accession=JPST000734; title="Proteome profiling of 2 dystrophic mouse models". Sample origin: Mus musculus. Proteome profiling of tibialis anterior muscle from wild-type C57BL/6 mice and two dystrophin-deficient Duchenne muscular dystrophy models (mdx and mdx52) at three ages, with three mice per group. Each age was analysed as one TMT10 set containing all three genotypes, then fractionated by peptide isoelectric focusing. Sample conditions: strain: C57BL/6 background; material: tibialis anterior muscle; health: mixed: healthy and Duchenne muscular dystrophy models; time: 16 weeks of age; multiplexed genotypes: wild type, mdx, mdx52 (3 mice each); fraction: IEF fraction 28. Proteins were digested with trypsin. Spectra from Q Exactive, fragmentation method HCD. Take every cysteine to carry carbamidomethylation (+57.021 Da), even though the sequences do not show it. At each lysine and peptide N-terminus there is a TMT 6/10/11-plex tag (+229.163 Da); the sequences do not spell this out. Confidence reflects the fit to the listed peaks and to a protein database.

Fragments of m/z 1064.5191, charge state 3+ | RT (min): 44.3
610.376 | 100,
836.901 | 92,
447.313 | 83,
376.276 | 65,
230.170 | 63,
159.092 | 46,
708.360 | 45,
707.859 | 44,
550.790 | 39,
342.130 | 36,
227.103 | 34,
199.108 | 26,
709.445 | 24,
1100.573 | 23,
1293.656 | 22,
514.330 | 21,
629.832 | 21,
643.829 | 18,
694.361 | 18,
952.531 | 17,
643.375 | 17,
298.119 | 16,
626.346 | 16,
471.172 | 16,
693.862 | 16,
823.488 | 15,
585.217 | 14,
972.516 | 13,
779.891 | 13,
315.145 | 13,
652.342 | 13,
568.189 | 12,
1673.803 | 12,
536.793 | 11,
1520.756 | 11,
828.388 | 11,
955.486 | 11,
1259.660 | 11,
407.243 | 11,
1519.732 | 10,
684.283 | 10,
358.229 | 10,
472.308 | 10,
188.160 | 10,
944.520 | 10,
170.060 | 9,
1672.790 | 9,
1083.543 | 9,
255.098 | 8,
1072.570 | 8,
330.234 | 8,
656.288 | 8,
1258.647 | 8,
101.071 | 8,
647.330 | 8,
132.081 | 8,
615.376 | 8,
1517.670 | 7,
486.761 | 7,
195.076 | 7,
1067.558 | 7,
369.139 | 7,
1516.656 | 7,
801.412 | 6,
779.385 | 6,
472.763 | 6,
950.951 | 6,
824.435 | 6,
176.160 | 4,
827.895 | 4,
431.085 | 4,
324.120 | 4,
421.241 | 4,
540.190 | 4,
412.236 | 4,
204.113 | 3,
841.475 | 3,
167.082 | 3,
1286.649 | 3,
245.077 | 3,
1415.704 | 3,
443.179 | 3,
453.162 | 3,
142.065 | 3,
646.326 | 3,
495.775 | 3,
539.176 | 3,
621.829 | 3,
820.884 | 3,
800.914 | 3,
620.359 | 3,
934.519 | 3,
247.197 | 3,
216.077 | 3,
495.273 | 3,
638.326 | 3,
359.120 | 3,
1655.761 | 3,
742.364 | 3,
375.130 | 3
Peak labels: y3 = 610.38 | b11++ = 836.90 | y2 = 447.31 | y1 = 376.28 | whole tag = 230.17 | imm W = 159.09 | b9++ M+1 = 708.36 | b9++ = 707.86 | b7++ = 550.79 | internal-DPE = 342.13 | internal-EP = 227.10 | internal-PT = 199.11 | y4 = 709.45 | b7 = 1100.57 | y9 = 1293.66 | b2 = 514.33 | b8++ = 643.83 | y6 = 952.53 | b3 = 643.38 | b3-NH3 = 626.35 | internal-EPED = 471.17 | y5 = 823.49 | internal-PEDEN = 585.22 | b6 = 972.52 | internal-QW = 315.15 | b11 M+1 = 1673.80 | b11-NH3++ = 828.39 | b6-NH3 = 955.49 | internal-PEDENV = 684.28 | b1 = 358.23 | a6 = 944.52 | b11 = 1672.79 | b7-NH3 = 1083.54 | a7 = 1072.57 | a1 = 330.23 | imm Q = 101.07 | y9++ = 647.33 | a3 = 615.38 | b6++ = 486.76 | y7 = 1067.56 | b10++ = 779.39 | b11-H2O++ = 827.90 | internal-DPE-H2O = 324.12 | b5++ = 421.24 | b5-H2O++ = 412.24 | b5 = 841.48 | b8 = 1286.65 | internal-ED = 245.08 | y6-H2O = 934.52 | y9-H2O++ = 638.33 | internal-DEN = 359.12 | b11-NH3 = 1655.76
Rank 1: QREPTMQWQE(+14.02)DPEPEDENVYAK
How sure: very likely, 85%
Other possibilities: anything else (long shot, 15%)
Formula: C133[13C]8H213N33[15N]2O47S; Theoretical neutral mass: 3190.5283 Da; Error: +2.2 ppm; Explained intensity: 76%; Bonds covered: 18 of 21; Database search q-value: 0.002; Protein: NADH dehydrogenase [ubiquinone] 1 beta subcomplex subunit 11, mitochondrial (Ndufb11, O09111); Protein positions: 46-67; Taxon: Mus musculus; Residues the ladder does not order: P4-T5, P12-E13, P14-E15